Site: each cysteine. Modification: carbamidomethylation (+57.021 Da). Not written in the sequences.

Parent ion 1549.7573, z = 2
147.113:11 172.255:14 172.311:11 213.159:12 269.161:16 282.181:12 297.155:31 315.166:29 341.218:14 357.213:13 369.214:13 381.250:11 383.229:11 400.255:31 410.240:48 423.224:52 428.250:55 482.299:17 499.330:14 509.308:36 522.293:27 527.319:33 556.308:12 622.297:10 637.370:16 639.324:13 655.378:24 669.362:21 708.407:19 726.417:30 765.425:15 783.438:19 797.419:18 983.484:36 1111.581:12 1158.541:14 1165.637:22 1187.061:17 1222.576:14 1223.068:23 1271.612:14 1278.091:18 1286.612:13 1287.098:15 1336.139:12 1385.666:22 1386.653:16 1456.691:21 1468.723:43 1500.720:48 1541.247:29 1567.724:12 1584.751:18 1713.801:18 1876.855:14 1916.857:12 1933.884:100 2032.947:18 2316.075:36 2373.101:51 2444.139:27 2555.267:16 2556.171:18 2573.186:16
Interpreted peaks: 147.113 -> y1, 423.224 -> y3, 522.293 -> y4, 669.362 -> y5, 797.419 -> y6, 983.484 -> y8, 1111.581 -> y9, 1271.612 -> y10, 1385.666 -> y11, 1456.691 -> y12, 1584.751 -> y13, 1713.801 -> y14, 1876.855 -> y15, 1933.884 -> y16, 2032.947 -> y17, 2316.075 -> y19, 1158.541 -> y19++, 2373.101 -> y20, 1187.061 -> y20++, 2444.139 -> y21, 1222.576 -> y21++, 1286.612 -> y22++, 1336.139 -> y23++, 315.166 -> b4, 428.250 -> b5, 527.319 -> b6, 655.378 -> b7, 726.417 -> b8, 783.438 -> b9, 1165.637 -> b12, 1567.724 -> y13-NH3, 1916.857 -> y16-NH3, 1278.091 -> y22-NH3++, 297.155 -> b4-H2O, 410.240 -> b5-H2O, 509.308 -> b6-H2O, 637.370 -> b7-H2O, 708.407 -> b8-H2O, 765.425 -> b9-H2O, 400.255 -> a5, 1541.247 -> precursor-NH3++, 213.159 -> internal-VL, 341.218 -> internal-LVQ, 357.213 -> internal-GSVL, 1223.068 -> y21++ M+1
Assignment: AGSVLVQAGPWVGYEQANCKGEQFVFEK
Match confidence: very high, 99%
PTMs: only the fixed ones
Monoisotopic mass: 3097.4968 Da
Precursor mass error: +1.1 ppm
Intensity explained: 78%
Backbone bonds with an ion: 21 of 27
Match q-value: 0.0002
From protein: Beta-crystallin B2 (CRYBB2, P02522)
Protein positions: 49-76
Organism: Bos taurus
Observed mass: 3097.500 Da

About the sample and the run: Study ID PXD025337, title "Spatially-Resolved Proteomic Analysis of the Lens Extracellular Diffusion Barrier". Taxon: Bos taurus. Sample details: material: lens cortex (laser capture microdissected). Proteins were cut into peptides with trypsin. Instrument = Q Exactive Plus; fragmentation = HCD.